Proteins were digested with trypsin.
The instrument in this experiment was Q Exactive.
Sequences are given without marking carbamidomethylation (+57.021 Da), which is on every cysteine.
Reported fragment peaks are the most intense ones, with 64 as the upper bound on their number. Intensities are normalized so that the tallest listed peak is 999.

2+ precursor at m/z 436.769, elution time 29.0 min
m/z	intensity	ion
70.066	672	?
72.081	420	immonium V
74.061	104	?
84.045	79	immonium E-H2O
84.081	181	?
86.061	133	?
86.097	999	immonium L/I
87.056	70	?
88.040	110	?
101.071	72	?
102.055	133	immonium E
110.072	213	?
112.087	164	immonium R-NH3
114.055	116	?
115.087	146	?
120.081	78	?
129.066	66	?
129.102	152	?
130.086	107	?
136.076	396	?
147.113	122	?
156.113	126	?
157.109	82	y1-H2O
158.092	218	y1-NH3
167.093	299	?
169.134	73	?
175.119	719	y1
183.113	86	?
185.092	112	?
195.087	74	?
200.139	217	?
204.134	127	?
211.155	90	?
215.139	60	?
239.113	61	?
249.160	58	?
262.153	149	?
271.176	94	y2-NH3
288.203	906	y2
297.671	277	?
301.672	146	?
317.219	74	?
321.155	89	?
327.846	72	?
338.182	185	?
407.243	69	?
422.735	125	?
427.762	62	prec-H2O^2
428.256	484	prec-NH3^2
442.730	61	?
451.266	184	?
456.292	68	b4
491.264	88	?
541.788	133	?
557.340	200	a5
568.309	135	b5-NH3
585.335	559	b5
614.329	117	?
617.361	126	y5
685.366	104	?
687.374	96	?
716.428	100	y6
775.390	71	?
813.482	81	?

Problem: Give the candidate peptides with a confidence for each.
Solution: RVSLELR
Match probability: 0.99
Also possible: none close

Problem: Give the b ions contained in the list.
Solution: b4 and b5.